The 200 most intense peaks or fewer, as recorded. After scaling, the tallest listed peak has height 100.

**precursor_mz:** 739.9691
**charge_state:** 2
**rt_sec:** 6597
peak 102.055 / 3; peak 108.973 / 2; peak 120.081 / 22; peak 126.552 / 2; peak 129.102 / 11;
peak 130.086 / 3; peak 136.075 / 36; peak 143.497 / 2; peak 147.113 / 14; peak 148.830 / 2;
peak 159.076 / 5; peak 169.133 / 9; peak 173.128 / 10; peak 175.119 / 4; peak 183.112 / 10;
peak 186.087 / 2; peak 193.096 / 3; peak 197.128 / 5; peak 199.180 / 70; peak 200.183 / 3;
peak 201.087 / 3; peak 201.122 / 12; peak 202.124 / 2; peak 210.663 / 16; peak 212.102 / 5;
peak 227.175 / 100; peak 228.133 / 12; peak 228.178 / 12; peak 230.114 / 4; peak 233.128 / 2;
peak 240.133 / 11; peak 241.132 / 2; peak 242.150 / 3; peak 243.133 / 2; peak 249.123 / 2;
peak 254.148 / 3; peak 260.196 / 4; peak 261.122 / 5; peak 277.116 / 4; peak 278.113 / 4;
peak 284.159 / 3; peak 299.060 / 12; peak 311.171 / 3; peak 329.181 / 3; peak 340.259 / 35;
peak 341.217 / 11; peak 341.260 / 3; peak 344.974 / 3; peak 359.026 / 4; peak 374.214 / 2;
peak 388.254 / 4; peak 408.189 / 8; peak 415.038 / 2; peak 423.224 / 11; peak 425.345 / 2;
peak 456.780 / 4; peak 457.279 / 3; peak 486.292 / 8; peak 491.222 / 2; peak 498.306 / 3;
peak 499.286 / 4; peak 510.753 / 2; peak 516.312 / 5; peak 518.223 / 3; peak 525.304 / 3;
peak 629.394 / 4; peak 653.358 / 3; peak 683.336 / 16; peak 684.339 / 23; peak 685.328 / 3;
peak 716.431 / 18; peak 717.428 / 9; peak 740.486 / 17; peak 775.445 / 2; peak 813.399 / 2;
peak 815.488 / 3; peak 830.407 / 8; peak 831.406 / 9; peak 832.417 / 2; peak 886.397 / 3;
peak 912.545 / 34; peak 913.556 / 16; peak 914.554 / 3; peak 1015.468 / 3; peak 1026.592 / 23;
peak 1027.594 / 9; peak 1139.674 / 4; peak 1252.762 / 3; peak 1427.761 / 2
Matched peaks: y1 +K 147.113, y2 +L 260.196, y3 +Q 388.254, y4 +Q 516.312, y5 +L 629.394, y6 +S 716.431, y7 +V 815.488, y8 +P 912.545, y8++ 456.780, y9 +N 1026.592, y10 +I 1139.674, y11 +L 1252.762, b2 +II 227.175, b3 +L 340.259, y1-H2O 129.102, y1-NH3 130.086, y4-H2O 498.306, y4-NH3 499.286, a2 199.180, int PV-CO 169.133, int SL-CO 173.128, int SL-H2O 183.112, int PV 197.128, int SL 201.122, int NP 212.102, int IN 228.133, int LQ 242.150, int PVS 284.159, int NPV 311.171, int SLQ 329.181, int LIN 341.217, int PVSLQ 525.304, int PVSLQQ 653.358, a2 iso1 200.183, int SL iso1 202.124, b2 iso1 228.178, b3 iso1 341.260, y8++ iso1 457.279, y6 iso1 717.428, y8 iso1 913.556, y8 iso2 914.554, y9 iso1 1027.594
Ranking:
  IILINPVSLQQLK (confidence 99%)
Modifications: none | Elemental formula: C69H123N17O18 | Precursor mass error: +0.3 ppm | Backbone bonds with an ion: 11 of 12 | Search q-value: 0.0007 | Observed mass: 1477.924 Da | Residues whose order the peaks leave open: none

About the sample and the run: Experimental condition: organism: human gut metagenome; material: feces. Digestion of the proteins employed trypsin. Mass spectrometer used: Q Exactive HF.